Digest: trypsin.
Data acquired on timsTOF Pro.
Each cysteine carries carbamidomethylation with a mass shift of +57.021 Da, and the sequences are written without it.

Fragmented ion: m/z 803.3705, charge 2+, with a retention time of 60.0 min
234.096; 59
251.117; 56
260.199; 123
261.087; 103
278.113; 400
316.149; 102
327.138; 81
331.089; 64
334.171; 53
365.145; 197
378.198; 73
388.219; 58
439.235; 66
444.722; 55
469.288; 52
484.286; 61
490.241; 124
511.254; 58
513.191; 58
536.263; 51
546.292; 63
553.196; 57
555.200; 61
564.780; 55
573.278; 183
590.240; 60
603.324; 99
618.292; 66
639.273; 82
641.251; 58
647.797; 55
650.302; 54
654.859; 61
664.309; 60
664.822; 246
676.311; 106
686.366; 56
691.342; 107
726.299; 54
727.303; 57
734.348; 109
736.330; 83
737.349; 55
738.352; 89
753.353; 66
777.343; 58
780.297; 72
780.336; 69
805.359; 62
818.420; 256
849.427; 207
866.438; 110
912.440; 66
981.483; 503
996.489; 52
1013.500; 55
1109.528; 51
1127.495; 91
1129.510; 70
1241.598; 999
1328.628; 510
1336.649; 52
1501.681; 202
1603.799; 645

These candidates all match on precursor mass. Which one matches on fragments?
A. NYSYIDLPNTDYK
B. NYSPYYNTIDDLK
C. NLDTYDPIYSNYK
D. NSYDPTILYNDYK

Candidate B. Number of matched b and y ions: 6 for A, 9 for B, 1 for C and 2 for D.

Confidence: secure, 99%
Explained peaks: {"y2": 260.199, "b2-NH3": 261.087, "b2": 278.113, "b3": 365.145, "y4": 490.241, "y5": 603.324, "int. PYYNT": 639.273, "y11^2+": 664.822, "y6-H2O": 686.366, "y12-H2O^2+": 737.349, "y7": 818.420, "y8": 981.483, "y10": 1241.598, "y11": 1328.628}